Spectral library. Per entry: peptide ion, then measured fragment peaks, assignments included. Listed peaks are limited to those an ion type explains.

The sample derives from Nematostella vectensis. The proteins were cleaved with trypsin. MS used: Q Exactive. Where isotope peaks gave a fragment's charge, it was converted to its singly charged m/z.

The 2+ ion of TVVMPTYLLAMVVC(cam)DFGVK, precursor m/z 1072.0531
173.129 49 (a_2),
199.108 5 (int. PT),
201.123 100 (b_2),
300.191 97 (b_3),
450.269 8 (y_4),
659.375 8 (int. PTYLLA),
725.327 29 (y_6),
824.399 23 (y_7),
923.466 12 (y_8),
1054.507 36 (y_9),
1125.543 67 (y_10),
1238.621 36 (y_11),
1712.874 28 (y_15)
Certainty: 0.99

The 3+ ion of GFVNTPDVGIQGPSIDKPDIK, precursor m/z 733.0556
173.129 5 (int. SI-CO),
177.102 38 (a_2),
201.123 5 (int. SI),
205.097 32 (b_2),
213.087 11 (int. PD),
214.118 9 (int. VN),
216.098 10 (int. NT),
260.197 32 (y_2),
295.140 5 (int. NTP-H2O),
304.165 10 (b_3),
312.155 5 (int. PDV),
313.152 8 (int. NTP),
315.166 5 (int. VNT),
369.177 6 (int. PDVG),
454.267 6 (y_4-H2O),
472.277 16 (y_4),
482.262 6 (int. PDVGI),
519.256 6 (b_5),
600.373 14 (y_5),
610.317 8 (int. PDVGIQ),
684.373 5 (y_13²⁺),
684.882 5 (y_13²⁺ isotope),
715.396 9 (y_6),
1012.567 17 (y_9),
1069.585 33 (y_10),
1180.613 16 (y_11-NH3),
1197.638 6 (y_11),
1367.750 14 (y_13),
1678.899 100 (y_16),
1779.947 21 (y_17),
1893.981 29 (y_18)
Certainty: 0.99

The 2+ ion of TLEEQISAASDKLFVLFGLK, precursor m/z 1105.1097
187.144 12 (a_2),
197.130 8 (b_2-H2O),
215.140 35 (b_2),
317.217 9 (y_3),
344.183 9 (b_3),
369.140 9 (int. EEQ-H2O),
387.148 17 (int. EEQ),
464.286 10 (y_4),
473.224 10 (b_4),
577.368 16 (y_5),
584.266 10 (b_5-NH3),
936.584 10 (y_8),
1266.752 10 (y_11),
1337.780 12 (y_12),
1495.858 100 (y_14)
Certainty: 0.99